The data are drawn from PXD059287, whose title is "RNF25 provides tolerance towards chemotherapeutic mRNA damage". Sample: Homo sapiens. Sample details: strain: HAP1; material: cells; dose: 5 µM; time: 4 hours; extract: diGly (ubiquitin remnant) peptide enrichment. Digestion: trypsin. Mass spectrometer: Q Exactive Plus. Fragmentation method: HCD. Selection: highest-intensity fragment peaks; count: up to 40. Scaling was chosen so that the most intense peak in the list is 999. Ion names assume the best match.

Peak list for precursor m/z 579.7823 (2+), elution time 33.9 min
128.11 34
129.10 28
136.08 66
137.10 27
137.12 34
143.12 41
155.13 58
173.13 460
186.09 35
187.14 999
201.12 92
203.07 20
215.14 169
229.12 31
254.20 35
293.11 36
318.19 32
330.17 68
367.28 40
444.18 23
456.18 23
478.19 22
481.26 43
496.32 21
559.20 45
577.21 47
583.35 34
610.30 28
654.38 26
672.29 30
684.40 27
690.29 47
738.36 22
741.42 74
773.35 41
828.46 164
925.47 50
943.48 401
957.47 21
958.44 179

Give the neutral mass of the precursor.
The expression (m/z − 1.00728) × 2 evaluates to 1157.550 Da.

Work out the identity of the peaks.
173.13 a2; 958.44 y7; 201.12 b2; 136.08 immonium Y; 155.13 y1; 481.26 y3; 773.35 y5; 137.12 y1-H2O; 318.19 y2; 610.30 y4; 456.18 int YEY; 478.19 int GQYE

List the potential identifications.
TVGQYEYYK[+8.0142]
Confidence: 0.99

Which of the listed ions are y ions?
y1, y2, y3, y4, y5 and y7.

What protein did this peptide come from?
Ephrin-B2 (EFNB2, P52799), residues 69 to 77.